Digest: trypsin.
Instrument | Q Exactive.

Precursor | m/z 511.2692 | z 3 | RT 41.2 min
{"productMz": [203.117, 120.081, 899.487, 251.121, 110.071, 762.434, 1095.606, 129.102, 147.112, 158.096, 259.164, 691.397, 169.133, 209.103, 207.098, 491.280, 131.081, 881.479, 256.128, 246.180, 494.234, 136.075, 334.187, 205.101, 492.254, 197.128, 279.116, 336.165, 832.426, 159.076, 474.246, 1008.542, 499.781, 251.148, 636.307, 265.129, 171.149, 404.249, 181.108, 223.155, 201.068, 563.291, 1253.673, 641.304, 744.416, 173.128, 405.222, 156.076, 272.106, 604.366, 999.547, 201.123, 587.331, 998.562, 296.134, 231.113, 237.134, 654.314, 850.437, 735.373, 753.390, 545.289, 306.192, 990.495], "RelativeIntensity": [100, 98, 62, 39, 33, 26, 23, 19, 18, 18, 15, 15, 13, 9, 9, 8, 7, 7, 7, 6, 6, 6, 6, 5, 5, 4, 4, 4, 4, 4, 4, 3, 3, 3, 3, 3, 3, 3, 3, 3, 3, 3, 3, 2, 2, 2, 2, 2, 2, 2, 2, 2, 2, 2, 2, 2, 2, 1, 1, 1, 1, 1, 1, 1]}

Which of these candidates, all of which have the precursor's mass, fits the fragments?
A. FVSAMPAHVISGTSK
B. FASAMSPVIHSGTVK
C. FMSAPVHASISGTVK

Best fit: C
Matches (b and y ions) = 3 for A, 4 for B and 13 for C.

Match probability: 99%
Fragment annotation: H immonium = 110.07, F immonium = 120.08, y1-H2O = 129.10, int(SA-CO) = 131.08, y1 = 147.11, int(SA) = 159.08, int(PV-CO) = 169.13, int(SI-CO) = 173.13, int(HA-CO) = 181.11, int(PV) = 197.13, int(SI) = 201.12, int(HA) = 209.10, int(VH) = 237.13, y2 = 246.18, a2 = 251.12, int(SAP) = 256.13, b2 = 279.12, int(HAS) = 296.13, int(PVH) = 334.19, y4 = 404.25, int(APVH) = 405.22, y5 = 491.28, int(PVHAS) = 492.25, y10++ = 499.78, y6-NH3 = 587.33, y6 = 604.37, y7 = 691.40, y8-H2O = 744.42, y8 = 762.43, y9-H2O = 881.48, y9 = 899.49, y10 = 998.56, y11 = 1095.61, y13 = 1253.67